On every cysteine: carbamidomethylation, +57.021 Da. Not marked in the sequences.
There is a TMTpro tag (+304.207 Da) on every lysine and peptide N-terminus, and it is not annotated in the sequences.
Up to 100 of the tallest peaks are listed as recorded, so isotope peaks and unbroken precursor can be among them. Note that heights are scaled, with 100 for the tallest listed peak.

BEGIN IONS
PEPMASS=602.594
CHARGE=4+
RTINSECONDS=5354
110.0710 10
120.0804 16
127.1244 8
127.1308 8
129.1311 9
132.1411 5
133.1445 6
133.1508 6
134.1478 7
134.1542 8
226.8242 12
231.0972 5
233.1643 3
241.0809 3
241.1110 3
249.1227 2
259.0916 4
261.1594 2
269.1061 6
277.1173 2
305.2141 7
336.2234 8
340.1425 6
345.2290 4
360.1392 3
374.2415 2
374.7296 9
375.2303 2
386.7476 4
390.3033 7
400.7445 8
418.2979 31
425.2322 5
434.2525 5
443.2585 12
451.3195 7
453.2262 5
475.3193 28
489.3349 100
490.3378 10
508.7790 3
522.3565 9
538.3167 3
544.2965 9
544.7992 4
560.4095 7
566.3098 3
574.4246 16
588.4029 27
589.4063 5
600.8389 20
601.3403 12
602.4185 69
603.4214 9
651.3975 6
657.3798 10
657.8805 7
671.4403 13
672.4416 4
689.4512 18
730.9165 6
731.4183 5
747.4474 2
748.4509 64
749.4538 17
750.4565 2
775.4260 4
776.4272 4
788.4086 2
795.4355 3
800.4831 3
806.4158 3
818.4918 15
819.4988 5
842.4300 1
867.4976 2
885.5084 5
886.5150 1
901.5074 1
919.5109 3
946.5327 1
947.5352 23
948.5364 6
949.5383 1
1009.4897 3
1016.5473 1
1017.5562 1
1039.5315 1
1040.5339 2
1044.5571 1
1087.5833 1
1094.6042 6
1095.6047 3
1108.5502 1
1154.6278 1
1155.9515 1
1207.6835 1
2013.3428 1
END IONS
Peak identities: 451.3195 [y1 +K], 522.3565 [y2 +A], 651.3975 [y3 +E], 748.4509 [y4 +P], 374.7296 [y4^2], 885.5084 [y5 +H], 443.2585 [y5^2], 1016.5473 [y6 +M], 508.7790 [y6^2], 1087.5833 [y7 +A], 544.2965 [y7^2], 600.8389 [y8^2 +L], 657.3798 [y9^2 +I], 730.9165 [y10^2 +F], 795.4355 [y11^2 +E], 418.2979 [b1 +L], 475.3193 [b2 +G], 588.4029 [b3 +L], 689.4512 [b4 +T], 818.4918 [b5 +E], 947.5352 [b6 +E], 1094.6042 [b7 +F], 1207.6835 [b8 +I], 867.4976 [y5-18], 434.2525 [y5-18^2], 671.4403 [b4-18], 800.4831 [b5-18], 390.3033 [a1], 560.4095 [a3], 231.0972 [TE internal], 233.1643 [FI-28 internal], 241.0809 [EE-18 internal], 241.1110 [MH-28 internal], 249.1227 [EF-28 internal], 259.0916 [EE internal], 261.1594 [FI internal], 269.1061 [MH internal], 277.1173 [EF internal], 340.1425 [AMH internal], 360.1392 [TEE internal], 374.2415 [FIL internal], 453.2262 [LAMH internal], 110.0710 [immonium H], 120.0804 [immonium F], 305.2141 [intact tag], 127.1244 [reporter], 127.1308 [reporter], 129.1311 [reporter], 132.1411 [reporter], 133.1445 [reporter], 133.1508 [reporter], 134.1478 [reporter], 134.1542 [reporter], 375.2303 [y4^2 isotope], 544.7992 [y7^2 isotope], 589.4063 [b3 isotope], 601.3403 [y8^2 isotope], 657.8805 [y9^2 isotope], 672.4416 [b4-18 isotope], 731.4183 [y10^2 isotope], 749.4538 [y4 isotope], 750.4565 [y4 2nd isotope], 819.4988 [b5 isotope], 886.5150 [y5 isotope], 948.5364 [b6 isotope], 949.5383 [b6 2nd isotope], 1017.5562 [y6 isotope], 1095.6047 [b7 isotope]
Call: LGLTEEFILAMHPEAK - very high, 99%
Chemical formula: C98[13C]14H181N21[15N]4O30S
Calculated monoisotopic mass: 2406.3478 Da
Matched intensity: 67%
Backbone bonds with an ion: 15 of 15
Species: Bdellovibrio bacteriovorus
Order not fixed by the main ion series: none

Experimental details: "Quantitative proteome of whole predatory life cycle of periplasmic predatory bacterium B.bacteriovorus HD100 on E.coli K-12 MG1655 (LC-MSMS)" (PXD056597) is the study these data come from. The sample under study is from Bdellovibrio bacteriovorus HD100. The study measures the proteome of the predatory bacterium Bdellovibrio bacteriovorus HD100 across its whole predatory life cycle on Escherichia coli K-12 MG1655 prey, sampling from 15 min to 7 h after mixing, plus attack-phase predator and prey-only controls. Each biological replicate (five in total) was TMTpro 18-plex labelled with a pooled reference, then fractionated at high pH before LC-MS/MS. The sample: strain: HD100 and K-12 MG1655; material: cell pellet; genotype: wild type; medium: Ca/HEPES buffer. Proteins were digested with trypsin. Source instrument: Orbitrap Fusion Lumos.